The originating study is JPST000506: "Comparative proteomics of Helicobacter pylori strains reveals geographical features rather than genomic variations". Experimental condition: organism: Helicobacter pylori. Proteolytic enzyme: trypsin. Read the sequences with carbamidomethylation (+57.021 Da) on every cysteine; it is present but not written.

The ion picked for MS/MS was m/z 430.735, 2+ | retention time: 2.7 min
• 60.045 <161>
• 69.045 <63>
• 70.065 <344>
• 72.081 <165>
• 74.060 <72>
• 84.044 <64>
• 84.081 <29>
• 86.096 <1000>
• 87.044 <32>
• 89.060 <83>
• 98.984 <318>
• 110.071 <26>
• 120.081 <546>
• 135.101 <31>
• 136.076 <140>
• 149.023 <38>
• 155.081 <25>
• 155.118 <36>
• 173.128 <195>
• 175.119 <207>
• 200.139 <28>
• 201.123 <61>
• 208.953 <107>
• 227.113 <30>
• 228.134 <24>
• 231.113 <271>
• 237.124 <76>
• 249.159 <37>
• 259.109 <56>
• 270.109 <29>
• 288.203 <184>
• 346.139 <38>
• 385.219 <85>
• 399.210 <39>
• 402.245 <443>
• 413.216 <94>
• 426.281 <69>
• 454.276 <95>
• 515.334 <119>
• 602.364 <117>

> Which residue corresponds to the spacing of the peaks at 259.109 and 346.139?
Gap of 87.030 observed, consistent with residue mass 87.032 for serine (S).

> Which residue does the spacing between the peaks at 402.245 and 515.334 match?
A gap of 113.089 fits leucine or isoleucine (L/I), residue mass 113.084.

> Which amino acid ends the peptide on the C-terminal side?
That is arginine (R).

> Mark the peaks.
y1 +R at 175.119 | y2 +L at 288.203 | y3 +N at 402.245 | y4 +L at 515.334 | y5 +S at 602.364 | b2 +(pyro)-QF at 259.109 | b3 +S at 346.139 | y3-NH3 at 385.219 | a1 at 84.044 | a2 at 231.113 | internal-SL-CO at 173.128 | internal-LN-CO at 200.139 | internal-SL at 201.123 | internal-LN at 228.134 | imm S at 60.045 | imm L/I at 86.096 | imm F at 120.081

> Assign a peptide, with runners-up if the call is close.
(pyro)-QFSLNLR
Estimated probability: 99%